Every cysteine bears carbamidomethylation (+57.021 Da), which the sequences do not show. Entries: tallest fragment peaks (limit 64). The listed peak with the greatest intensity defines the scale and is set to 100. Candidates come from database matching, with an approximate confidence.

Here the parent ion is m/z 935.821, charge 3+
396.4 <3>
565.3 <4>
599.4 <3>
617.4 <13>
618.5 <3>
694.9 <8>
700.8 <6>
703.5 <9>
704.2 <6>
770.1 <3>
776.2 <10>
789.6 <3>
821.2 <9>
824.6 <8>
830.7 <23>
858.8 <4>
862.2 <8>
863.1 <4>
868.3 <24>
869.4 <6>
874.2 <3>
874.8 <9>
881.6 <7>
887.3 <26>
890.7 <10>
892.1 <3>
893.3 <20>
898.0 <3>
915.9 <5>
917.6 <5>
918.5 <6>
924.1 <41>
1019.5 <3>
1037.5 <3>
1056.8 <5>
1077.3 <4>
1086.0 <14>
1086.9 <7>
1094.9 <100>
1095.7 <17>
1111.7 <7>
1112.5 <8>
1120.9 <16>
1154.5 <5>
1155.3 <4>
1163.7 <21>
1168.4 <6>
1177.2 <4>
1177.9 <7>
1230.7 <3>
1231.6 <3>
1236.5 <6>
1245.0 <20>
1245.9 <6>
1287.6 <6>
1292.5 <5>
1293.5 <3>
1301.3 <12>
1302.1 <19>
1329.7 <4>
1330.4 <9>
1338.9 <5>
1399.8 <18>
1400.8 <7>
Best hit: LSNHISSLFREDQIYRIDHYLGK via the M+1 peak
Reliability: probable
Other contenders: none
Mods: none; Chemical formula: C126H194N36O37; Matched intensity: 38%; Backbone bonds with an ion: 10 of 22; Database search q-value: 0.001; Protein match: Glucose-6-phosphate 1-dehydrogenase (G6PD, P11413); Location: 183-205; Order not shown by the fragments: L1-H4, S7-D12, Q13-I14, Y15-D18
Fragment annotation:
396.4 <3> <none>
565.3 <4> <b5>
599.4 <3> <y5-18>
617.4 <13> <y5>
618.5 <3> <y5 13C>
694.9 <8> <none>
700.8 <6> <none>
703.5 <9> <y11^2>
704.2 <6> <none>
770.1 <3> <none>
776.2 <10> <b19^3>
789.6 <3> <none>
821.2 <9> <b14^2>
824.6 <8> <none>
830.7 <23> <none>
858.8 <4> <none>
862.2 <8> <none>
863.1 <4> <none>
868.3 <24> <none>
869.4 <6> <none>
874.2 <3> <none>
874.8 <9> <none>
881.6 <7> <none>
887.3 <26> <none>
890.7 <10> <none>
892.1 <3> <none>
893.3 <20> <none>
898.0 <3> <none>
915.9 <5> <none>
917.6 <5> <none>
918.5 <6> <none>
924.1 <41> <none>
1019.5 <3> <none>
1037.5 <3> <none>
1056.8 <5> <none>
1077.3 <4> <y17^2>
1086.0 <14> <b18-17^2 or b18-18^2>
1086.9 <7> <none>
1094.9 <100> <b18^2>
1095.7 <17> <none>
1111.7 <7> <none>
1112.5 <8> <none>
1120.9 <16> <y18^2>
1154.5 <5> <none>
1155.3 <4> <none>
1163.7 <21> <none>
1168.4 <6> <none>
1177.2 <4> <y19^2>
1177.9 <7> <none>
1230.7 <3> <none>
1231.6 <3> <none>
1236.5 <6> <none>
1245.0 <20> <b20^2>
1245.9 <6> <none>
1287.6 <6> <none>
1292.5 <5> <none>
1293.5 <3> <none>
1301.3 <12> <b21^2>
1302.1 <19> <none>
1329.7 <4> <b22^2>
1330.4 <9> <none>
1338.9 <5> <none>
1399.8 <18> <b12>
1400.8 <7> <b12 13C>

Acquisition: The sample was prepared from Homo sapiens. The sample: genotype: G6PD site-specific acetyl-lysine K432; extract: in-gel trypsin digest of G6PD band. The peptides come from proteins digested with trypsin. The mass spectrometer used was LTQ Orbitrap, with CID as the fragmentation method. Fragment m/z values are accurate only to about 0.5.